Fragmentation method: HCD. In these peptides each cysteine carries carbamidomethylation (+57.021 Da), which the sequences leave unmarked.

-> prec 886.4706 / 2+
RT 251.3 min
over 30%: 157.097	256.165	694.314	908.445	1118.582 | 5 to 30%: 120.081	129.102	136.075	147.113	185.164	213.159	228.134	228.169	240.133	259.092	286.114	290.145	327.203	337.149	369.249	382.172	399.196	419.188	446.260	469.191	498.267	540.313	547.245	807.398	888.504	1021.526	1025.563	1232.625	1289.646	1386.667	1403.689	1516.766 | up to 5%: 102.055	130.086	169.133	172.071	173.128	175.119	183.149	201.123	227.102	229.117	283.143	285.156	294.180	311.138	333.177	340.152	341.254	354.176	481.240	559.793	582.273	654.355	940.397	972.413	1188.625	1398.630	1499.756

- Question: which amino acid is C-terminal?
  D, aspartate.

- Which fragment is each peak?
  * 290.145 = y2
* 419.188 = y3
* 547.245 = y4
* 694.314 = y5
* 807.398 = y6
* 908.445 = y7
* 1021.526 = y8
* 1118.582 = y9
* 559.793 = y9++
* 1232.625 = y10
* 1289.646 = y11
* 1403.689 = y12
* 1516.766 = y13
* 157.097 = b1
* 256.165 = b2
* 369.249 = b3
* 540.313 = b5
* 654.355 = b6
* 1386.667 = y12-NH3
* 1499.756 = y13-NH3
* 129.102 = a1
* 228.169 = a2
* 341.254 = a3
* 172.071 = int NG
* 185.164 = int VI-CO
* 213.159 = int VI
* 228.134 = int IN
* 285.156 = int ING
* 286.114 = int NGN
* 327.203 = int VIN
* 399.196 = int INGN
* 102.055 = imm E
* 120.081 = imm F

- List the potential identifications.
  (+43.01)-LVINGNPITIFQERD (confidence 0.99)

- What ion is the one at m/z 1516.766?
  The m/z 1516.766 peak is y13, meaning the last 13 residues (INGNPITIFQERD), charge 1+.